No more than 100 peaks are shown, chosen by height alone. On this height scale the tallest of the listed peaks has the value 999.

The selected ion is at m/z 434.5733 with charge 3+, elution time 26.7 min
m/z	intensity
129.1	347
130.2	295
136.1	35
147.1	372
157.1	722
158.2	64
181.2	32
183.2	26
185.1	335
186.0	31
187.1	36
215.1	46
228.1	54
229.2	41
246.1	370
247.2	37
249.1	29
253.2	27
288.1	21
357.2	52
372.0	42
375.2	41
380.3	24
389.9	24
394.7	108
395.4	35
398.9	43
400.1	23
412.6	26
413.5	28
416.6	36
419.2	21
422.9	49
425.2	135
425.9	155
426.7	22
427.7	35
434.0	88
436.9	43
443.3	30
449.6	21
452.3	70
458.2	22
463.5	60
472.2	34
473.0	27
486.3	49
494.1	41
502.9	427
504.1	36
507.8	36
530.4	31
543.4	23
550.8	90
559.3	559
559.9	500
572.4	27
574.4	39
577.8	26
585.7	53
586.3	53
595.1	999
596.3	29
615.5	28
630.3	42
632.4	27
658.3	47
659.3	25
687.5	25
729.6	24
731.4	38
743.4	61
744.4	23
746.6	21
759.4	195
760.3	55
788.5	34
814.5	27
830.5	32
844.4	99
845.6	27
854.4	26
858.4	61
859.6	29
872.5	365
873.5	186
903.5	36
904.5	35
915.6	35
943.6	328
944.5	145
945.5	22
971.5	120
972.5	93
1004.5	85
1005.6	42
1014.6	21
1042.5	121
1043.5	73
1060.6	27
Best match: LALTDREQEVK
Est. probability: 0.99
Also possible: none found
PTMs: none
Formula: C55H96N16O20
Monoisotopic mass: 1300.6987 Da
Intensity explained: 48%
Cleavages seen: 9 of 10
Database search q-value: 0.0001
Measured neutral mass: 1300.698 Da
What each peak is:
- y10^2, 595.1
- a2, 157.1
- y9^2, 559.3
- y8^2, 502.9
- y1, 147.1
- y2, 246.1
- y1-H2O, 129.1
- b2, 185.1
- y6^2, 394.7
- y9-NH3^2 or y9-H2O^2, 550.8
- y8, 1004.5
- y7^2, 452.3
- y2-H2O, 228.1
- y3-H2O, 357.2
- y8 M+1, 1005.6
- y3, 375.2
- y7, 903.5
- y6, 788.5
- y5, 632.4

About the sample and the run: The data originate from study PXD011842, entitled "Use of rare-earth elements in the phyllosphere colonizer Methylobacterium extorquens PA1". Organism(s): Methylorubrum extorquens PA1. Sample details: strain: PA1; material: bacterial cells; setting: in planta (Arabidopsis thaliana phyllosphere). Proteolysis was carried out with trypsin. The measurements used Orbitrap Fusion as the mass spectrometer and HCD for fragmentation. Expect fragment mass errors of up to 0.5 m/z.